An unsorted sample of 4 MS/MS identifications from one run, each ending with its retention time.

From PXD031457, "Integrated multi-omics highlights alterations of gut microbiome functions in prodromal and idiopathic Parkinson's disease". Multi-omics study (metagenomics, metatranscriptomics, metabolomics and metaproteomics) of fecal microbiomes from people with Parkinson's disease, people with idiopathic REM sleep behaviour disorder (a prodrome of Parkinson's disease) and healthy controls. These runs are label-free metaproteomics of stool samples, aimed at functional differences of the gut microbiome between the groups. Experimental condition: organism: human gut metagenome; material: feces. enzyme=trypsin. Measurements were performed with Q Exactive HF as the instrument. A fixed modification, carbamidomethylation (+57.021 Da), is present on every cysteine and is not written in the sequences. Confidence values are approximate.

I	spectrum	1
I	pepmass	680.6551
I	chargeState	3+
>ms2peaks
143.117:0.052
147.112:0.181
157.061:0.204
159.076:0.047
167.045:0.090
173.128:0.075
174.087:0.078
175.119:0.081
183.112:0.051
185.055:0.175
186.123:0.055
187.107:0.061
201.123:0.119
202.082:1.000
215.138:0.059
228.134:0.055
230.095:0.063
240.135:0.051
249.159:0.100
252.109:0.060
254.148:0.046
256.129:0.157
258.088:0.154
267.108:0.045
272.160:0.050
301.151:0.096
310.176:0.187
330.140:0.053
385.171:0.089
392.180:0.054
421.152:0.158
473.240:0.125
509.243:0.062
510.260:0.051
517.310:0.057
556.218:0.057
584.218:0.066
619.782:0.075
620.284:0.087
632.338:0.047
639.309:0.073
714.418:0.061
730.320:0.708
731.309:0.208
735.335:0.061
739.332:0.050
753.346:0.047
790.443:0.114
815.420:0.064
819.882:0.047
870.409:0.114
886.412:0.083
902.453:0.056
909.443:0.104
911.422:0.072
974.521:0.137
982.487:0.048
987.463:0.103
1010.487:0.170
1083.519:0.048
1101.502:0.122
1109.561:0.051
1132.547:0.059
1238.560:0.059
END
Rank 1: SNVTGITEHNTGVPCYYK
Est. probability: 0.99
Close rivals: none in contention
Matched peaks: 147.112 -> y1, 310.176 -> y2, 473.240 -> y3, 730.320 -> y5, 886.412 -> y7, 987.463 -> y8, 1101.502 -> y9, 1238.560 -> y10, 619.782 -> y10++, 819.882 -> y14++, 870.409 -> y15++, 202.082 -> b2, 301.151 -> b3, 911.422 -> y16-NH3++, 185.055 -> b2-NH3, 385.171 -> b4-NH3, 174.087 -> a2, 159.076 -> internal TG, 173.128 -> internal VT-CO, 183.112 -> internal VT-H2O, 201.123 -> internal VT, 215.138 -> internal IT, 230.095 -> internal PC-CO, 252.109 -> internal HN, 254.148 -> internal GVP, 258.088 -> internal PC, 267.108 -> internal EH, 272.160 -> internal TGI, 421.152 -> internal PCY, 584.218 -> internal PCYY, 620.284 -> y10++ isotope
tR = 60.9 min

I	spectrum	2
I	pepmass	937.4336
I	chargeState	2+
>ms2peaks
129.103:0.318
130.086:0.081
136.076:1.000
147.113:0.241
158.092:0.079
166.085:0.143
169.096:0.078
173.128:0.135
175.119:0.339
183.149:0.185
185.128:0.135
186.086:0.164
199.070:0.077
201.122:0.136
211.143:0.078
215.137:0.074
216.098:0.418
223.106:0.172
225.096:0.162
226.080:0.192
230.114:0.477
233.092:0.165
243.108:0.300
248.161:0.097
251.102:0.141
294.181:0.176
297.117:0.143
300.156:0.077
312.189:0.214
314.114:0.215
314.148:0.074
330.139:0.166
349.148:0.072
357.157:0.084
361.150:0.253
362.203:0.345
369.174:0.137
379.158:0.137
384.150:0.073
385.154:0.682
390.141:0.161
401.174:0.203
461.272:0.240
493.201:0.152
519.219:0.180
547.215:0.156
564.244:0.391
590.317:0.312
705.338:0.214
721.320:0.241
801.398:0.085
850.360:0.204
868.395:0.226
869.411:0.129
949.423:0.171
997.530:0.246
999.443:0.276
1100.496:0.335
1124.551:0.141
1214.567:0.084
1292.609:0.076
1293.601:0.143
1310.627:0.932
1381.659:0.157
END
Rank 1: YSQNAPLTMYDEVNTK
Est. probability: 0.99
Close rivals: none in contention
Matched peaks: 147.113 -> y1, 248.161 -> y2, 362.203 -> y3, 461.272 -> y4, 590.317 -> y5, 705.338 -> y6, 868.395 -> y7, 999.443 -> y8, 1100.496 -> y9, 1310.627 -> y11, 1381.659 -> y12, 251.102 -> b2, 379.158 -> b3, 493.201 -> b4, 564.244 -> b5, 129.103 -> y1-H2O, 130.086 -> y1-NH3, 1292.609 -> y11-H2O, 1293.601 -> y11-NH3, 233.092 -> b2-H2O, 361.150 -> b3-H2O, 547.215 -> b5-NH3, 223.106 -> a2, 158.092 -> internal NA-CO, 169.096 -> internal AP, 183.149 -> internal PL-CO, 186.086 -> internal NA, 211.143 -> internal PL, 215.137 -> internal LT, 216.098 -> internal SQ, 243.108 -> internal QN, 294.181 -> internal PLT-H2O, 312.189 -> internal PLT, 314.148 -> internal QNA, 330.139 -> internal SQN, 401.174 -> internal SQNA, 721.320 -> internal PLTMYD, 136.076 -> imm. Y
tR = 74.3 min

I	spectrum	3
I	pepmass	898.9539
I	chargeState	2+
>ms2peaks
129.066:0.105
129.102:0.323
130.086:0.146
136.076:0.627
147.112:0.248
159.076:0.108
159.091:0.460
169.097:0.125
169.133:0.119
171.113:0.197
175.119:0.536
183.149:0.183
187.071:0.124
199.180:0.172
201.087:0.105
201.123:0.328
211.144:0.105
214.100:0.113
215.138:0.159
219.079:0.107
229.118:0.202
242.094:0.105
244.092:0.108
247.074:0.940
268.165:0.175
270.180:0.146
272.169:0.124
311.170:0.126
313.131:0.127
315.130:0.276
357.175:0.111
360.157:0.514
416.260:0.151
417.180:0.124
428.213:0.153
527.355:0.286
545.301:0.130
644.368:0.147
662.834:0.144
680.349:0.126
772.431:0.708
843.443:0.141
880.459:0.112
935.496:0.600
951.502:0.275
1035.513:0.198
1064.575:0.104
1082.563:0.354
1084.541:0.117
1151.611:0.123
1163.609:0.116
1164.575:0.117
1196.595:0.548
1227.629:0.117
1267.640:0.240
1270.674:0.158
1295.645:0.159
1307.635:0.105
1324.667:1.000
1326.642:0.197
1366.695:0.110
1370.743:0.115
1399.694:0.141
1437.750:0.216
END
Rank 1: MDILGANFYGAVEQIR
Est. probability: 0.99
Close rivals: none in contention
Matched peaks: 175.119 -> y1, 416.260 -> y3, 545.301 -> y4, 644.368 -> y5, 772.431 -> y7, 935.496 -> y8, 1082.563 -> y9, 1196.595 -> y10, 1267.640 -> y11, 1324.667 -> y12, 662.834 -> y12++, 1437.750 -> y13, 247.074 -> b2, 360.157 -> b3, 1307.635 -> y12-NH3, 219.079 -> a2, 129.066 -> internal GA, 171.113 -> internal LG, 201.123 -> internal DI-CO, 229.118 -> internal DI, 357.175 -> internal VEQ, 428.213 -> internal AVEQ, 136.076 -> imm. Y
tR = 112.9 min

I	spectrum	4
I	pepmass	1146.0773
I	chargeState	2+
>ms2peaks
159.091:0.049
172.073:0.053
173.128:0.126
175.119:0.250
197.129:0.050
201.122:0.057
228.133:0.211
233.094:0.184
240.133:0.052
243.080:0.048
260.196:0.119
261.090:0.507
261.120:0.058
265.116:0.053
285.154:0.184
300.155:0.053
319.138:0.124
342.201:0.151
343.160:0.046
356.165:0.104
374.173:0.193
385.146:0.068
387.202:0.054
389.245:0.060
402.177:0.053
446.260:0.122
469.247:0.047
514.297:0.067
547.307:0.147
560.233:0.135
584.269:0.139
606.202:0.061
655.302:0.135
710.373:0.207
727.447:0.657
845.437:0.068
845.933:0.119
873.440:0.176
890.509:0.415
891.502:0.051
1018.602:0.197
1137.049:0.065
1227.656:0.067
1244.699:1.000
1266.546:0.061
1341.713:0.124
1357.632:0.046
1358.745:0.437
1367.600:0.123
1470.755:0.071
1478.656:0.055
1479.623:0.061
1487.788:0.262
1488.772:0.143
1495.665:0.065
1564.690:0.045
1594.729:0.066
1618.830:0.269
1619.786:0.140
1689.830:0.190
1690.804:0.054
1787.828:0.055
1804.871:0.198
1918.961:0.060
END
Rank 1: EMLLDAMENPEKYPQLTIR
Est. probability: 0.99
Close rivals: none in contention
Matched peaks: 175.119 -> y1, 389.245 -> y3, 727.447 -> y6, 890.509 -> y7, 1018.602 -> y8, 1244.699 -> y10, 1358.745 -> y11, 1487.788 -> y12, 1618.830 -> y13, 845.437 -> y14++, 1804.871 -> y15, 261.090 -> b2, 374.173 -> b3, 1564.690 -> b13, 1227.656 -> y10-NH3, 1341.713 -> y11-NH3, 1470.755 -> y12-NH3, 243.080 -> b2-H2O, 356.165 -> b3-H2O, 469.247 -> b4-H2O, 584.269 -> b5-H2O, 655.302 -> b6-H2O, 233.094 -> a2, 300.155 -> internal LDA, 342.201 -> internal LLD, 845.933 -> y14++ isotope
tR = 106.2 min